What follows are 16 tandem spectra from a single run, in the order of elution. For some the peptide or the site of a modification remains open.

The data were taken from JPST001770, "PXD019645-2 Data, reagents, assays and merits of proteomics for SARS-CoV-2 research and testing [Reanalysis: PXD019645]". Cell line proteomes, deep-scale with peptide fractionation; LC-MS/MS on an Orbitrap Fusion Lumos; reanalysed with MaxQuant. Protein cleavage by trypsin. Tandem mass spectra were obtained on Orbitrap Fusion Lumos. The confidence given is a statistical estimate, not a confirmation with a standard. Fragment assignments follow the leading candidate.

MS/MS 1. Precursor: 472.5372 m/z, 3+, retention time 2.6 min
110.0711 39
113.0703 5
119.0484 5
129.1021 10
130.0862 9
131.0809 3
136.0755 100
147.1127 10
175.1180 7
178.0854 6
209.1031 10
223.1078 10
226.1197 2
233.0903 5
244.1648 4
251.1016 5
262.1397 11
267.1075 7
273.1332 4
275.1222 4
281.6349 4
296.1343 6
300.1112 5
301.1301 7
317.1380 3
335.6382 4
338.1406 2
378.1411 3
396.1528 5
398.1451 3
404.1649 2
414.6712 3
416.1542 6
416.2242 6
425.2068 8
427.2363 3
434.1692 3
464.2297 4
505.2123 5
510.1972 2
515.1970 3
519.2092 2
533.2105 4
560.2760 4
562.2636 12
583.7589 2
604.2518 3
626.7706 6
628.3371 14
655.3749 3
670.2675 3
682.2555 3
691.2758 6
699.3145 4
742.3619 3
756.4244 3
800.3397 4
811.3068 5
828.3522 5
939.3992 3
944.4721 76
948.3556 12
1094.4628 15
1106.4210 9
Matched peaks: nothing assigned
Best match: no peptide assigned

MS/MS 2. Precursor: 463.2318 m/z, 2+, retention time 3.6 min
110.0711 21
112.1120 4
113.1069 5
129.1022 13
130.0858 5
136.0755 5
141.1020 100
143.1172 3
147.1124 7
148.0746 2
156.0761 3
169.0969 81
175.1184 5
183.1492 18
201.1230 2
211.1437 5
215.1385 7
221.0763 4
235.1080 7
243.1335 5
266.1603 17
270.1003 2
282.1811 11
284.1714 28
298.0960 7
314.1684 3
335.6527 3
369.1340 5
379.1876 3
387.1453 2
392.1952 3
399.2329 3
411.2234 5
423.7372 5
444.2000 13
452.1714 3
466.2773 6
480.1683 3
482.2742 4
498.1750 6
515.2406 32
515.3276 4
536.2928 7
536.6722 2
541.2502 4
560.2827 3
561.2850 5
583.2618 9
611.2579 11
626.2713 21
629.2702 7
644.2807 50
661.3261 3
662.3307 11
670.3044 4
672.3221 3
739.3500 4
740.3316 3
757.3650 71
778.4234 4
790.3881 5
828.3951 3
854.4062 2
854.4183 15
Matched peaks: nothing assigned
Best match: unidentified

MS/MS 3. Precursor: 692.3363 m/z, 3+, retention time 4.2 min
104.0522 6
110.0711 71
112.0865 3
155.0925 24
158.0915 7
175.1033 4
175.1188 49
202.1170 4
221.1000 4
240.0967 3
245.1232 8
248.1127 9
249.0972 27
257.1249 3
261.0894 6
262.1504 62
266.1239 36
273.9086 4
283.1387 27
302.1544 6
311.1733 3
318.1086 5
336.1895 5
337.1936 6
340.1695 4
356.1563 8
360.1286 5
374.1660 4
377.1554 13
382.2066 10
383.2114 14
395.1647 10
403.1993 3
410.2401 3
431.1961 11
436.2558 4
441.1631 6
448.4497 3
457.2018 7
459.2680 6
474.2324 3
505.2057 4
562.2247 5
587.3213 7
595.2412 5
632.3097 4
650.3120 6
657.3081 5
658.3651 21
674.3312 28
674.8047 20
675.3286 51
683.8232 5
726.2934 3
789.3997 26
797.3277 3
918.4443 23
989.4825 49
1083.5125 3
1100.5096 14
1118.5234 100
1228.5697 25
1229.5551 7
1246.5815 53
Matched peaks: nothing assigned
Best match: no confident match

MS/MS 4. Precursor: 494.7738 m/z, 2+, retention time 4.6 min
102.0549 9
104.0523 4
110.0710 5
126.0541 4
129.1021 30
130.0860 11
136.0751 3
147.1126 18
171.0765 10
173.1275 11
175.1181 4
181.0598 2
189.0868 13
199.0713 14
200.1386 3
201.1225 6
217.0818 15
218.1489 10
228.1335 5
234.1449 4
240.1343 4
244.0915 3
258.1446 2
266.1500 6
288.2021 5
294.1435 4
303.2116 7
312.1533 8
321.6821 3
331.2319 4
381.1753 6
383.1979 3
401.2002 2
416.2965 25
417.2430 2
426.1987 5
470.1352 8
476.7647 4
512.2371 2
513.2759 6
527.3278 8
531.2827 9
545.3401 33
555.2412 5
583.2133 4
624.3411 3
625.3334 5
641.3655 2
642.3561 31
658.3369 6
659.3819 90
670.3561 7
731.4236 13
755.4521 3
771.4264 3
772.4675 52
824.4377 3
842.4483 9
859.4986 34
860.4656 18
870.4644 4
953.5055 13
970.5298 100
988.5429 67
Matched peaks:
| m/z | ion |
|---|---|
| 659.3819 | y5 |
| 988.5429 | precursor |
| 772.4675 | y6 |
| 859.4986 | y7 |
| 545.3401 | y4 |
| 642.3561 | y5-17 |
| 129.1021 | y1-18 |
| 416.2965 | y3 |
| 147.1126 | y1 |
| 217.0818 | b2 |
| 199.0713 | b2-18 |
| 189.0868 | a2 |
| 130.0860 | y1-17 |
| 173.1275 | int SL-28 |
| 102.0549 | a1 |
| 527.3278 | y4-18 |
| 312.1533 | b3-18 |
| 303.2116 | y2 |
| 201.1225 | int SL |
| 513.2759 | int NELR |
| 228.1335 | int LN |
| 426.1987 | b4-18 |
| 555.2412 | b5-18 |
| 244.0915 | int NE |
| 321.6821 | y5-17^2 |
| 200.1386 | int LN-28 |
Best match: ESLNELRK [almost certain]

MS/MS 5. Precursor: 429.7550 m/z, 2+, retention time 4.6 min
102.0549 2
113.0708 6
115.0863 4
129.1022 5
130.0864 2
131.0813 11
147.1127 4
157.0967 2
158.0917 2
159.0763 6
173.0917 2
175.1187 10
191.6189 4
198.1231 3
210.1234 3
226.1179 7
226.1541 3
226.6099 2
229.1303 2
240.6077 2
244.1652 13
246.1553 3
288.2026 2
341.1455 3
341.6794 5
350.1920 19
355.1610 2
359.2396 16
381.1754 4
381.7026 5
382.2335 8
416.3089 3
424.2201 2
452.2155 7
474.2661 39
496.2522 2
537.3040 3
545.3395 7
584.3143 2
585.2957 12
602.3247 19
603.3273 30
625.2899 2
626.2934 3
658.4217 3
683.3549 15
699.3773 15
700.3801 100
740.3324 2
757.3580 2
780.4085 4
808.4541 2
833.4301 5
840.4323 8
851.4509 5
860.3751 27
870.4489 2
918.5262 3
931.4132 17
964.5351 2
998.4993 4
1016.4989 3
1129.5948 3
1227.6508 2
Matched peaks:
| m/z | ion |
|---|---|
| 175.1187 | y1 |
| 545.3395 | y4 |
| 658.4217 | y5 |
| 158.0917 | y1-17 |
| 173.0917 | a2 |
| 288.2026 | y2 |
| 102.0549 | a1 |
Best match: EALEKLR [about even]; or EALVSALR [less likely]
More than one peptide fits the precursor and some of the fragments.
Apparently also in the isolation window: RREEEGLQLR (3+), giving b6 757.3580, b7 870.4489, b8 998.4993, y9 1129.5948

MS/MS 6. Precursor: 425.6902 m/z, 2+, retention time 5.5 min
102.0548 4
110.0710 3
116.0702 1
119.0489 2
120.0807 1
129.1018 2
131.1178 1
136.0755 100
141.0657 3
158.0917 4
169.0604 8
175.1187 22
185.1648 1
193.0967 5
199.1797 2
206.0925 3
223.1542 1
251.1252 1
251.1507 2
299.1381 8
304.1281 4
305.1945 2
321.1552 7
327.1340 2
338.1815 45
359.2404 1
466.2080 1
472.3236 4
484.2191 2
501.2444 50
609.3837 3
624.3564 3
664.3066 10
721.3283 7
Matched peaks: nothing assigned
Best match: unidentified

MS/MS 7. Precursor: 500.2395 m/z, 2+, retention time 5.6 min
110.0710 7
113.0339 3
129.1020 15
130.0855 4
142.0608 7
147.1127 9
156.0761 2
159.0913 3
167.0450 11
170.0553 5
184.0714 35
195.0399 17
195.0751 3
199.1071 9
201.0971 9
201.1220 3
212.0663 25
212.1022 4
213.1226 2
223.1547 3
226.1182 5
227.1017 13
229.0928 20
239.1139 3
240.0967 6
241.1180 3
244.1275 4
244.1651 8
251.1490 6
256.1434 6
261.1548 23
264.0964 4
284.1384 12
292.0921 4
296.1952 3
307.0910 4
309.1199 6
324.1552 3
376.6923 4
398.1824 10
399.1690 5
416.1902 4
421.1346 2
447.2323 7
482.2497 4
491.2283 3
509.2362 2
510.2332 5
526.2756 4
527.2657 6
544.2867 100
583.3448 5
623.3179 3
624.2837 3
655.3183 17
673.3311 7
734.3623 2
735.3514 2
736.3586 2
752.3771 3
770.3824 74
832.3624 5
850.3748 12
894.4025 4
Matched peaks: nothing assigned
Best match: not identified

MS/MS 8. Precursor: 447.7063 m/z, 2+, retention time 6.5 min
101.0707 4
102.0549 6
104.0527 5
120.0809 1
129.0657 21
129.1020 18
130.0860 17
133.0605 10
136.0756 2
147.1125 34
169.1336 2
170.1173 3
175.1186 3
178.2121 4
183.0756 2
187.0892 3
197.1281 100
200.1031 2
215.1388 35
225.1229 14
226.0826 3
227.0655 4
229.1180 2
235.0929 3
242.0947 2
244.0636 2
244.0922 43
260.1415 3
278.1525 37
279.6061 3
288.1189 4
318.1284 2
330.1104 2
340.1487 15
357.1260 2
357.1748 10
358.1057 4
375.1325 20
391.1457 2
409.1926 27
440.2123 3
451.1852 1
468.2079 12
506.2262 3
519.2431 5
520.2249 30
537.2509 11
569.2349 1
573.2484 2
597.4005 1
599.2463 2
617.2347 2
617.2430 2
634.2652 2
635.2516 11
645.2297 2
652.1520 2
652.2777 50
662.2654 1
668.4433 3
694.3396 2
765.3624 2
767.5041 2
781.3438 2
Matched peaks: nothing assigned
Best match: unidentified

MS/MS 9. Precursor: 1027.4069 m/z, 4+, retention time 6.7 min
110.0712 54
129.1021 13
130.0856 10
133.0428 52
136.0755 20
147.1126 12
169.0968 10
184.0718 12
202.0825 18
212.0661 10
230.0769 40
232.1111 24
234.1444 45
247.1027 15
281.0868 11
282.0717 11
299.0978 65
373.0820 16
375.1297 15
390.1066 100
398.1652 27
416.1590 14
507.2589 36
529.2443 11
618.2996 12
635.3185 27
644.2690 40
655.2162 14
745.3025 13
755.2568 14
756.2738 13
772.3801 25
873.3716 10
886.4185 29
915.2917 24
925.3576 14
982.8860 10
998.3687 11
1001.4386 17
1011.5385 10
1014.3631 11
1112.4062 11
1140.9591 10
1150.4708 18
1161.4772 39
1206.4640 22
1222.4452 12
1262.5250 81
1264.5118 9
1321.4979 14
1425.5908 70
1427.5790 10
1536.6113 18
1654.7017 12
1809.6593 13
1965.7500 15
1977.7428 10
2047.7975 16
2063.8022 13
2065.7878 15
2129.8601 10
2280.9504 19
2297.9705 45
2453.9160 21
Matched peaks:
| m/z | ion |
|---|---|
| 390.1066 | b3 |
| 1262.5250 | y10 |
| 1425.5908 | y11 |
| 110.0712 | immonium H |
| 133.0428 | immonium C(cam) |
| 234.1444 | y2 |
| 2297.9705 | y19 |
| 644.2690 | int PASC[+57.0215]LD |
| 230.0769 | b2 |
| 1161.4772 | y9 |
| 507.2589 | y4 |
| 886.4185 | y7 |
| 635.3185 | y5 |
| 772.3801 | y6 |
| 136.0755 | immonium Y |
| 2280.9504 | y19-17 |
| 202.0825 | a2 |
| 1536.6113 | y12-17 |
| 1001.4386 | y8 |
| 373.0820 | b3-17 |
| 375.1297 | int DC[+57.0215]V |
| 416.1590 | int PASC[+57.0215] |
| 1809.6593 | b16 |
| 129.1021 | y1-18 |
| 147.1126 | y1 |
| 1654.7017 | y13 |
| 1112.4062 | b29^3 |
| 529.2443 | int PASC[+57.0215]L |
| 2129.8601 | y17 |
| 1140.9591 | y19-17^2 |
| 212.0661 | b2-18 |
| 169.0968 | int AP |
| 1977.7428 | b18 |
| 130.0856 | y1-17 |
Best match: NDC[+57.0215]VDGSDEHNC[+57.0215]PTHAPASC[+57.0215]LDTQYTC[+57.0215]DNHQC[+57.0215]ISK [highly likely]

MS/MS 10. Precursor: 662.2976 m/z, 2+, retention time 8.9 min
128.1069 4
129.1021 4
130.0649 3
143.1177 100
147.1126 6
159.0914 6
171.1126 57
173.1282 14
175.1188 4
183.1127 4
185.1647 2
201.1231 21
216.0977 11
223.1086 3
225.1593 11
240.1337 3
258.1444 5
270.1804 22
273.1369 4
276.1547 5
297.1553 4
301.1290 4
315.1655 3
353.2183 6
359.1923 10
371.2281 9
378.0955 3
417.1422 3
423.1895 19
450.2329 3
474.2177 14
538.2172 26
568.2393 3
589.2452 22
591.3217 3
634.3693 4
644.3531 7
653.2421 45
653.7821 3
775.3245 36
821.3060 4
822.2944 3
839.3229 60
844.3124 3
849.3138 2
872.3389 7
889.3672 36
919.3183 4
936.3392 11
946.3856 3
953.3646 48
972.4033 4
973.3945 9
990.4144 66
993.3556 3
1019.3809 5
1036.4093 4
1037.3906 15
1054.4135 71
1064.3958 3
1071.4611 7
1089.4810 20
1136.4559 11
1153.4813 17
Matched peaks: nothing assigned
Best match: not identified

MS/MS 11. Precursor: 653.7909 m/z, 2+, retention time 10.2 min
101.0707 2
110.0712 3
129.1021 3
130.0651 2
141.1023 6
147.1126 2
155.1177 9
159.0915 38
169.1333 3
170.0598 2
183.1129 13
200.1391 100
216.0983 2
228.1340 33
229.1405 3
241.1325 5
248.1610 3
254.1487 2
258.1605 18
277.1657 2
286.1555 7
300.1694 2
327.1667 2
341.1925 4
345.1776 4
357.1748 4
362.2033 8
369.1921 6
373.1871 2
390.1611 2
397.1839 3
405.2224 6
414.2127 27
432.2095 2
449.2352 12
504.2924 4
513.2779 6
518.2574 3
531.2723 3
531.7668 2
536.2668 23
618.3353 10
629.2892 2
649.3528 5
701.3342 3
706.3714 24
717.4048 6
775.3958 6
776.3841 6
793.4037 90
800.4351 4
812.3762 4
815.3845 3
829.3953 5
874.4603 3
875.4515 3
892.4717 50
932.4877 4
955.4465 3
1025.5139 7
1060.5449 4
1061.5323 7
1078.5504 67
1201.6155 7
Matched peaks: nothing assigned
Best match: not identified

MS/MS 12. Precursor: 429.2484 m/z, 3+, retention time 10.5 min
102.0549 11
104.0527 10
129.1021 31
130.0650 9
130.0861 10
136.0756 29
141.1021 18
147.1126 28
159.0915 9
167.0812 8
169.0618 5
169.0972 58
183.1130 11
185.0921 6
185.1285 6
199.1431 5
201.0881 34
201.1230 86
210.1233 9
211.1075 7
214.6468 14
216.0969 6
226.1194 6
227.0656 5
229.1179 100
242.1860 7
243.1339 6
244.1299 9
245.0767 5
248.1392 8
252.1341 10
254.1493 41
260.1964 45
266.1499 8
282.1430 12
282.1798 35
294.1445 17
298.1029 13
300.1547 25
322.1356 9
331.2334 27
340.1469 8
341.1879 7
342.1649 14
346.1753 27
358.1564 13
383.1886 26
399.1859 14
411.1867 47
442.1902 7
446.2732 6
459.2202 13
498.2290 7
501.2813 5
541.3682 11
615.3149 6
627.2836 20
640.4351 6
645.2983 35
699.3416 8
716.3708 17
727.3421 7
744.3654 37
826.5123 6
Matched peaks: nothing assigned
Best match: no confident match

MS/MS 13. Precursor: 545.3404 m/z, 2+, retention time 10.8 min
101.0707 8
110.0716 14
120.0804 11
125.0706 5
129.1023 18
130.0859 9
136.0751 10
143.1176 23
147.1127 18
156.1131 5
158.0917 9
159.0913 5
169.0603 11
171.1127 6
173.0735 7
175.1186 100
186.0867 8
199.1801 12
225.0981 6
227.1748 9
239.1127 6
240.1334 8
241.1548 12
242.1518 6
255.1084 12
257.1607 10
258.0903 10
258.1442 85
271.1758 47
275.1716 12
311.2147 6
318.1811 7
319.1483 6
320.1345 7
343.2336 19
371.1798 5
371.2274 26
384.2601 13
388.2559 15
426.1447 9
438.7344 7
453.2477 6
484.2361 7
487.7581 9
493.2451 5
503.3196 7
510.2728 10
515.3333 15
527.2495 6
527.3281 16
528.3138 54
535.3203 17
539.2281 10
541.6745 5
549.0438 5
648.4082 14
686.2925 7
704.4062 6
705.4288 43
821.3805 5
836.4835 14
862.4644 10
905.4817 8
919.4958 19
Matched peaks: nothing assigned
Best match: unknown

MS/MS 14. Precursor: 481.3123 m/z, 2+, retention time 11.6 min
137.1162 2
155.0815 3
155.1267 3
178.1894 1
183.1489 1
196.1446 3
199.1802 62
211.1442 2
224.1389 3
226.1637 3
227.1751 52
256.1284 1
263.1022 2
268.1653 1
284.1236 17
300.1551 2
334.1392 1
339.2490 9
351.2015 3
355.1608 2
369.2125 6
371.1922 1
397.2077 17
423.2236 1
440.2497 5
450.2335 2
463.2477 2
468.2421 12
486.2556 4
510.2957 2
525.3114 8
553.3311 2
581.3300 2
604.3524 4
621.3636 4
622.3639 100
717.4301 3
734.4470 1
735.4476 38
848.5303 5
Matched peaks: nothing assigned
Best match: no peptide assigned

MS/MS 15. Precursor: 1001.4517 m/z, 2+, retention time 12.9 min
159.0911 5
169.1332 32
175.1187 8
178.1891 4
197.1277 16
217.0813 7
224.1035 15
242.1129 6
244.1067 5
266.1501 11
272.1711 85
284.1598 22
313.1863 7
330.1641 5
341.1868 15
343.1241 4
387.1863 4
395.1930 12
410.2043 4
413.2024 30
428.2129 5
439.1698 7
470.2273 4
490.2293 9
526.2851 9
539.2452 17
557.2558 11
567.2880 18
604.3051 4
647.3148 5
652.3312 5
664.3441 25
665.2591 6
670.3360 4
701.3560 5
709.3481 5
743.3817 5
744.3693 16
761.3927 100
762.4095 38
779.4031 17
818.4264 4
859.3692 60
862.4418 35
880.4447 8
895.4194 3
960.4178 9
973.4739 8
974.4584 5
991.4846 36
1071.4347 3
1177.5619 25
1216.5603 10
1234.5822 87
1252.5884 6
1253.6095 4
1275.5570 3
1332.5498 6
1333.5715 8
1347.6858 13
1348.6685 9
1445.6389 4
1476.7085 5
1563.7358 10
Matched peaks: nothing assigned
Best match: unidentified

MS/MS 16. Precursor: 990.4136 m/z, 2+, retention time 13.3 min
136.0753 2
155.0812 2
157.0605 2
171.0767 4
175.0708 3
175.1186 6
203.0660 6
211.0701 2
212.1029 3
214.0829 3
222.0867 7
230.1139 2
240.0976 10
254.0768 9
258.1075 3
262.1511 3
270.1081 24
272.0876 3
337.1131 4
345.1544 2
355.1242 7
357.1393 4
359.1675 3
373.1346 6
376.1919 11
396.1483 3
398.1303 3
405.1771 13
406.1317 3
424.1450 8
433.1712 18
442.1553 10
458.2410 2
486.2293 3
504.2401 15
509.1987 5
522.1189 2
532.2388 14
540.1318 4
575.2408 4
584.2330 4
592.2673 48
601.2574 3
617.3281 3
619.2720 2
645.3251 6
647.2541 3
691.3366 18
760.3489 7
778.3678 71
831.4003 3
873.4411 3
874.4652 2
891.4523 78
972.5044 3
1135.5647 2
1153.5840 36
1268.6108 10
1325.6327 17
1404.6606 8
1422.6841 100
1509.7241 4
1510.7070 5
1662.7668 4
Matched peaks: nothing assigned
Best match: unassigned